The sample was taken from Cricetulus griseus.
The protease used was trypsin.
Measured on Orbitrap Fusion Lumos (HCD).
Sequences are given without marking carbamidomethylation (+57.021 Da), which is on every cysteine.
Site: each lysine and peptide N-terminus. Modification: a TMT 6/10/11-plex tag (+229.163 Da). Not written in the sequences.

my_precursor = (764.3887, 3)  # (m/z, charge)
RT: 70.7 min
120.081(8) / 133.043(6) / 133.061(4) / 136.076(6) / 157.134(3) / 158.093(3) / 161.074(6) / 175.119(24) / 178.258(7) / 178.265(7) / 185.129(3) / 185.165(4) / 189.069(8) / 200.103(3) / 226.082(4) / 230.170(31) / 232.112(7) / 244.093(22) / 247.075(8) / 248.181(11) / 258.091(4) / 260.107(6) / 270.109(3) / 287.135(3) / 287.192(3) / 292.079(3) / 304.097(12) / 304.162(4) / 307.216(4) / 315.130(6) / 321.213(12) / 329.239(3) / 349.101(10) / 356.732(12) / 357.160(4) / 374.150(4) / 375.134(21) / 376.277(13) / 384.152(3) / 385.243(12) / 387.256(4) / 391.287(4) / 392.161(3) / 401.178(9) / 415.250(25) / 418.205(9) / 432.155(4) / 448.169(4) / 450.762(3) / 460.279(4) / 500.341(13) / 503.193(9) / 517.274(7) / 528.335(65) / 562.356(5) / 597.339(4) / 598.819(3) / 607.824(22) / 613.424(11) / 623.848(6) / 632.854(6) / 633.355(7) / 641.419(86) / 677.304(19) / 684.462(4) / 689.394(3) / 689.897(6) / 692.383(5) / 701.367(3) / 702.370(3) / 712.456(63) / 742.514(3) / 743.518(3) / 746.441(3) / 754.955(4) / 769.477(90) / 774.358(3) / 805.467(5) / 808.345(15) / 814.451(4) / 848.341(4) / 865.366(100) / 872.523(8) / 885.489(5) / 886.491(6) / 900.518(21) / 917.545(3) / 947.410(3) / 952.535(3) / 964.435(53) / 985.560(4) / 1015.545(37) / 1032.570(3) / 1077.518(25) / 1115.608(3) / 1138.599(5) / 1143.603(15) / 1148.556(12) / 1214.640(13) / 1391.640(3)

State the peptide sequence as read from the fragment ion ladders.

The precursor at m/z 764.3887 with charge 3+ has a neutral mass of 2290.144 Da.

Take water plus a proton (19.018) as the start and read the y series from the C-terminus:
y1 175.119: +156.101 = R
y2 304.162: +129.043 = E
y3 418.205: +114.043 = N
y4 517.274: +99.069 = V
y5 677.304: +160.030 = C(+57.02)
y6 808.345: +131.041 = M
y7 865.366: +57.021 = G
y8 964.435: +99.069 = V
y9 1077.518: +113.083 = L/I
y10 1148.556: +71.038 = A
y12 1391.640: +243.084 = a mass that would fit D + Q, or E + N, or G + W
From the last y ion to the intact peptide (MH+): 899.51 = an unread stretch

In the b series, reading runs from the N-terminus and begins at a proton (1.007):
b1 287.192: +286.185 = G with the terminal +229.16
b2 415.250: +128.058 = Q
b3 528.335: +113.085 = L/I
b4 641.419: +113.084 = L/I
b5 712.456: +71.037 = A
b6 769.477: +57.021 = G
b7 900.518: +131.041 = M
b8 1015.545: +115.027 = D
b9 1143.603: +128.058 = Q
b10 1214.640: +71.037 = A

Peptide matched to the spectrum: GQLIAGMDQALVGMCVNER, computed mass 2290.143 Da. The masses do not tell L from I, so that choice is not read from the ladders.

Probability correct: 0.99
What each peak is: 865.37: y7+; 769.48: b6+; 641.42: b4+; 528.34: b3+; 712.46: b5+; 964.44: y8+; 1015.55: b8+; 230.17: whole tag; 1077.52: y9+; 415.25: b2+; 175.12: y1+; 244.09: internal DQ; 900.52: b7+; 375.13: internal MDQ; 677.30: y5+; 808.35: y6+; 1143.60: b9+; 500.34: a3+; 1214.64: b10+; 304.10: internal GMD; 1148.56: y10+; 613.42: a4+; 349.10: internal GMC; 401.18: y3-NH3+; 503.19: internal CVNE; 418.21: y3+; 189.07: internal GM; 872.52: a7+; 247.08: internal MD; 517.27: y4+; 232.11: internal CV-CO; 260.11: internal CV; 315.13: internal DQA; 161.07: internal GM-CO; 133.04: imm C(cam); 848.34: y7-NH3+; 448.17: internal VGMC; 304.16: y2+; 374.15: internal CVN; 684.46: a5+; 432.16: internal GMDQ; 387.26: a2+; 157.13: internal IA-CO; 287.19: b1+; 200.10: internal QA; 292.08: internal MC; 287.14: y2-NH3+; 158.09: y1-NH3+; 947.41: y8-NH3+; 1115.61: a9+; 185.13: internal IA; 1391.64: y12+